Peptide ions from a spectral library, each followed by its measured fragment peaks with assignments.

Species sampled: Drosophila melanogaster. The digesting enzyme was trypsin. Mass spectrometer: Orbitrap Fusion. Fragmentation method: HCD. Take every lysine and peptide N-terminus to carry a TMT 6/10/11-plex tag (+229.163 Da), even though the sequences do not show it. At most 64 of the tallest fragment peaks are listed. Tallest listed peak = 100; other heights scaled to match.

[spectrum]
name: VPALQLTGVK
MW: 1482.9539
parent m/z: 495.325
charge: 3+
       m/z       Int.        Ion
================================
  497.3288        100         b3
  532.3660         62         y3
  610.4131         58         b4
  376.2758         49         y1
  633.4139         48         y4
  738.4720         47         b5
  329.2387         38         b1
  475.3445         20         y2
  230.1704         18    tag ion
  746.4982         15         y5
  582.4183         11         a4
  301.2439          9         a1
  469.3339          7         a3
  710.4771          6         a5
  305.7101          5
  728.4878          5     y5-H2O
  242.1501          5    int. LQ
  627.4397          4
  410.2400          4  int. PALQ
  197.1287          3 int. LT-H2O
  643.3983          3
  426.2927          3         b2
  215.1392          3    int. LT
  851.5565          3         b6
  615.4033          2     y4-H2O
  169.0974          2    int. PA
  159.0767          2    int. TG
  839.5195          2
  326.1713          2
  282.1814          2   int. PAL
  187.1444          2 int. LT-CO
  473.3288          2
  369.7392          2
  857.5295          2     y6-NH3
  213.6496          2
  589.3882          2
  214.1555          2 int. LQ-CO
  225.1236          2
  325.1871          1
  531.3634          1
  254.1501          1
  314.2234          1
  514.3553          1     y3-H2O
  419.7713          1
  656.4551          1
  299.2078          1
  359.2493          1     y1-NH3
  337.1872          1
  152.1073          1
Chance of being right: 0.99

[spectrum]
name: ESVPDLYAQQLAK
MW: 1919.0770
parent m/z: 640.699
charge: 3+
       m/z       Int.        Ion
================================
  757.3949        100         b5
  447.3134         86         y2
  870.4797         74         b6
  545.3144         55         b3
  136.0759         52 Y immonium
  560.3980         49         y3
  376.2763         42         y1
  688.4574         21         y4
  230.1706         18    tag ion
  446.2458         18         b2
 1033.5432         16         b7
  517.3194         13         a3
  671.4301         10     y4-NH3
  200.1034          9    int. AQ
 1104.5808          9         b8
  213.0874          9    int. PD
  816.5165          8         y5
  799.4894          8     y5-NH3
  240.0983          7
  359.2134          7         b1
  527.3038          6     b3-H2O
  435.7430          5
  239.1143          5
  887.5540          5         y6
  257.1248          5    int. QQ
  399.7560          5
  326.1716          5   int. PDL
  335.7267          4
 1005.5488          4         a7
  842.4848          4         a6
  207.1132          4 int. YA-CO
  616.3521          4
  235.1081          4    int. YA
  311.1354          4
  183.0768          3
  328.1620          3   int. AQQ
  670.4476          3     y4-H2O
  747.3932          3
  197.1288          3    int. VP
  517.2758          2
  248.1812          2
  756.3920          2
  446.3102          2
  146.0927          2
  353.1825          2
 1232.6404          2         b9
  391.2427          2
  647.3943          2
  363.1668          2   int. YAQ
  214.1554          2
  418.2505          2         a2
  782.4608          2
  781.4794          2
  515.3039          2
  869.4771          2
  852.5172          2
 1015.5103          2
  443.2298          2
  428.2351          2     b2-H2O
  529.3198          2
  379.2000          1
  798.5067          1
  331.2184          1         a1
  875.4520          1
Chance of being right: 0.99